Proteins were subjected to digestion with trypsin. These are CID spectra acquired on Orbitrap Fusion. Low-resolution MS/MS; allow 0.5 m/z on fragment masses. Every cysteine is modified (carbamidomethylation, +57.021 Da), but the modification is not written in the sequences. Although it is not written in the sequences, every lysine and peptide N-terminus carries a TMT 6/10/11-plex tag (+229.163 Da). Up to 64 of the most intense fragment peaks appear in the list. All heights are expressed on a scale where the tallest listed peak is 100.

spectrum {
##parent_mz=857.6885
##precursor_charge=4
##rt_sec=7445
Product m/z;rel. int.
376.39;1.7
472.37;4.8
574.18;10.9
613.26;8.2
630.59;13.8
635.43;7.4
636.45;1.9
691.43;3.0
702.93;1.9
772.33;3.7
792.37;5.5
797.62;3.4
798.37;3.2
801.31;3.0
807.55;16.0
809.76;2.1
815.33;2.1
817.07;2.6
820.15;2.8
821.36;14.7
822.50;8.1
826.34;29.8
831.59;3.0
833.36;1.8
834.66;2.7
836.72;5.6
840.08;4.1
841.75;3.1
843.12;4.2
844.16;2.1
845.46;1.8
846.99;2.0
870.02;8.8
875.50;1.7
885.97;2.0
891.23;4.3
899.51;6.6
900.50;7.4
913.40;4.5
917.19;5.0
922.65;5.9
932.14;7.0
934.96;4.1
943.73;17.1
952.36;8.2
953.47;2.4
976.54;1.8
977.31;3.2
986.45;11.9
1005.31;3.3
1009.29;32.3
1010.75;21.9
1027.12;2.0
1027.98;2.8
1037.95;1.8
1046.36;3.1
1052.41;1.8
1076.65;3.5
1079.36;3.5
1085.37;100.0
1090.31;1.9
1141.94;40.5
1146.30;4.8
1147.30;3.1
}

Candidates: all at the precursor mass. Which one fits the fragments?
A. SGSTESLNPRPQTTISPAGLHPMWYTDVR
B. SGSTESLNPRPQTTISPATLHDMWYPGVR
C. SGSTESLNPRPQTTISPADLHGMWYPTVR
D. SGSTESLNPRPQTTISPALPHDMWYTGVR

Answer: C, SGSTESLNPRPQTTISPADLHGMWYPTVR. Matching the b and y ions to the spectrum gives 15 for A, 14 for B, 28 for C and 15 for D.

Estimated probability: 99%
Marked peaks:
* 472.37 = y4
* 635.43 = y5
* 821.36 = y6
* 952.36 = y7
* 1009.29 = y8
* 574.18 = y9^2
* 630.59 = y10^2
* 815.33 = y14^2
* 922.65 = y16^2
* 1005.31 = b8
* 943.73 = b16^2
* 1141.94 = b20^2
* 826.34 = b22^3
* 870.02 = b23^3
* 986.45 = b25^3
* 636.45 = y5 iso1
* 822.50 = y6 iso1
* 953.47 = y7 iso1